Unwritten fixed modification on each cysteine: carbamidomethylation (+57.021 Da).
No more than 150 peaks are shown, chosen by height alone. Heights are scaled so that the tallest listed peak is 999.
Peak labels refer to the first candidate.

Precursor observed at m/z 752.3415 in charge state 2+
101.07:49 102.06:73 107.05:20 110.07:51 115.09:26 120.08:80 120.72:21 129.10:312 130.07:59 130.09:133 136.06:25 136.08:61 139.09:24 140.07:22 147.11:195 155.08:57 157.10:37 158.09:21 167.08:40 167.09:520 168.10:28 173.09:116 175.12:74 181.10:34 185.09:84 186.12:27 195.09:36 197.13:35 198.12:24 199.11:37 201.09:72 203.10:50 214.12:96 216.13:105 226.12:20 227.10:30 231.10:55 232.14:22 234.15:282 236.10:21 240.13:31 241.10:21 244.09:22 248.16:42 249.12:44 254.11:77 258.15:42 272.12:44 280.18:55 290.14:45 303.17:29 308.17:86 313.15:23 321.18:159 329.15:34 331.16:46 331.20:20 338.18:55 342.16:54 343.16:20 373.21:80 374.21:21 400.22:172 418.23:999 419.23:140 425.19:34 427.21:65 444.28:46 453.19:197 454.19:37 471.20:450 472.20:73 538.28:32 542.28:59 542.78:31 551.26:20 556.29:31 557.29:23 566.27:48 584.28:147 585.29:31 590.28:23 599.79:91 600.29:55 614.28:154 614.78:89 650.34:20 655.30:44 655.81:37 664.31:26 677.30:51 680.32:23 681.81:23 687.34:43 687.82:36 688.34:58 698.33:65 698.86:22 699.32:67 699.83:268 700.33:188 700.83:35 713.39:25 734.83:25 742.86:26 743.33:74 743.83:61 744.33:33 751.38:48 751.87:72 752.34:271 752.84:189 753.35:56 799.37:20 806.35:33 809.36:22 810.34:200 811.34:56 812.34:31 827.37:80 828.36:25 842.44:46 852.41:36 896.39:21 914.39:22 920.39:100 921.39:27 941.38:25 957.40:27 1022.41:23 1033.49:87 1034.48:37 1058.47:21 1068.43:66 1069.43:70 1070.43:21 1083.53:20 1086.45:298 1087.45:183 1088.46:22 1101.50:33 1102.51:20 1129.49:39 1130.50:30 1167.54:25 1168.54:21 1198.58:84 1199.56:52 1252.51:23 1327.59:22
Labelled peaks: none
Ranked matches: not identified
Precursor neutral mass: 1502.668 Da

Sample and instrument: Organisms in this study: Escherichia coli and Homo sapiens. UV crosslinking of cells, OOPS interface enrichment of RNA-protein complexes, RNase release of proteins, tryptic digestion; nanoLC C18 50 cm, data-dependent top-20 HCD on Q Exactive (HEK293) or Orbitrap Lumos. The sample: strain: HEK-293; material: cells; method: Q Exactive, data-dependent HCD, unlabeled. Enzymatic digestion was performed using trypsin. Precursor fragmentation: HCD.